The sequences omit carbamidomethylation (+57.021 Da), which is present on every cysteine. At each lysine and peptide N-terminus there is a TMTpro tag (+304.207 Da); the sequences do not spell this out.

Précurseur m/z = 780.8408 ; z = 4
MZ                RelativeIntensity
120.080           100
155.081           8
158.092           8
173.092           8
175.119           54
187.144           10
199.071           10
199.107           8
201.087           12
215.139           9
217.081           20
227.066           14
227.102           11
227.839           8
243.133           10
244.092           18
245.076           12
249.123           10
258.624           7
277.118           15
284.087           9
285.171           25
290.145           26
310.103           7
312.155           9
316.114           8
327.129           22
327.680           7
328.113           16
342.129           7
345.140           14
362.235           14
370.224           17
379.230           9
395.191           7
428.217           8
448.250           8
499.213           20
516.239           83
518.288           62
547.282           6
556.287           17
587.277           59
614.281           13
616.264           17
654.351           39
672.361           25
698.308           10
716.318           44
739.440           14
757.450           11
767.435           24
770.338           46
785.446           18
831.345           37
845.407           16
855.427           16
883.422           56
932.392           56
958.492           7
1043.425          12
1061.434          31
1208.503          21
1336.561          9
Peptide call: GSS(+79.97)PGIQDTLEAEDGAFETDEAPEDR (moderate); or GS(+79.97)SPGIQDTLEAEDGAFETDEAPEDR (very weak)
Peak annotations (first sequence): 175.12 -> y1+; 290.15 -> y2+; 516.24 -> y4+; 258.62 -> y4++; 587.28 -> y5+; 716.32 -> y6+; 831.35 -> y7+; 932.39 -> y8+; 1061.43 -> y9+; 1208.50 -> y10+; 1336.56 -> y12+; 362.24 -> b1+; 616.26 -> b3+; 770.34 -> b5+; 883.42 -> b6+; 158.09 -> y1-NH3+; 499.21 -> y4-NH3+; 698.31 -> y6-H2O+; 1043.43 -> y9-H2O+; 518.29 -> b3-H3PO4+; 672.36 -> b5-H3PO4+; 785.45 -> b6-H3PO4+; 855.43 -> a6+; 155.08 -> int PG; 173.09 -> int EA-CO; 187.14 -> int TL-CO; 199.07 -> int DT-H2O; 199.11 -> int PE-CO; 201.09 -> int EA; 215.14 -> int TL; 217.08 -> int DT; 227.07 -> int ED-H2O; 227.10 -> int PE; 243.13 -> int LE; 244.09 -> int QD; 245.08 -> int ED; 249.12 -> int FE-CO; 277.12 -> int FE; 316.11 -> int AED; 327.13 -> int QDT-H2O; 342.13 -> int PED; 345.14 -> int QDT; 120.08 -> immonium F

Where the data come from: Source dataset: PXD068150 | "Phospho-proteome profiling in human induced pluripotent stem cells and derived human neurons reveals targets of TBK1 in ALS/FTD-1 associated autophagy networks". Source species: Homo sapiens. The sample: method: TMTpro 18-plex, Orbitrap HCD MS2. Enzyme used for proteolysis: trypsin. Fragmented using HCD.